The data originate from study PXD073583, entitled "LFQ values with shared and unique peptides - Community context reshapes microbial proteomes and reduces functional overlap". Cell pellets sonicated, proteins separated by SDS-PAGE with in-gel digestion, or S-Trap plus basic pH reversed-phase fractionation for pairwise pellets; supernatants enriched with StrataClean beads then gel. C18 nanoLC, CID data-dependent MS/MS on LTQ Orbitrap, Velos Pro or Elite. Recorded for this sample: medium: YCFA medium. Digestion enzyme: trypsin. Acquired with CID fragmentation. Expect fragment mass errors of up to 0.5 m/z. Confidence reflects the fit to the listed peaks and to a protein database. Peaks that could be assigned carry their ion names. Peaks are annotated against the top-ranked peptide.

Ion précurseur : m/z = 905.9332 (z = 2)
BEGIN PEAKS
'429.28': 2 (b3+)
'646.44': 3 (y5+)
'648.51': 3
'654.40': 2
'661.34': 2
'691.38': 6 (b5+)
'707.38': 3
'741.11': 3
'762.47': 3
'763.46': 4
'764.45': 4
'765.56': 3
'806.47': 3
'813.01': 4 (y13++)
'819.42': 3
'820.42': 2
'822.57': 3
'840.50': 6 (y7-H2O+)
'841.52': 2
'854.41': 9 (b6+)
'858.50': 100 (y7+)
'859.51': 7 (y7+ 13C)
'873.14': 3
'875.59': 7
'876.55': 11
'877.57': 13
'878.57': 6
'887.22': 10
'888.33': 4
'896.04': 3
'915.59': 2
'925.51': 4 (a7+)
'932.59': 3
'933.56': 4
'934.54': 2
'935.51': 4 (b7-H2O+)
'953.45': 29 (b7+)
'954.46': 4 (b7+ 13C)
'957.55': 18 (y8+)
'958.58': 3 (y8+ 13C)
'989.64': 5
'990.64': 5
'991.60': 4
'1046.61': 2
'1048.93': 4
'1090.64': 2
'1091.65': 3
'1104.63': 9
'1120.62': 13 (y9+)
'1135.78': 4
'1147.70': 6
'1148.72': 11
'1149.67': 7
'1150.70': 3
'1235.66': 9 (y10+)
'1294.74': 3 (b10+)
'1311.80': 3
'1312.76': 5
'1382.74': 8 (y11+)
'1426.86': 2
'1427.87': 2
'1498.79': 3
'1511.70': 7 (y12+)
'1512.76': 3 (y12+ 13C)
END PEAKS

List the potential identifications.
1. WIEFDYVPDETQIR (99%)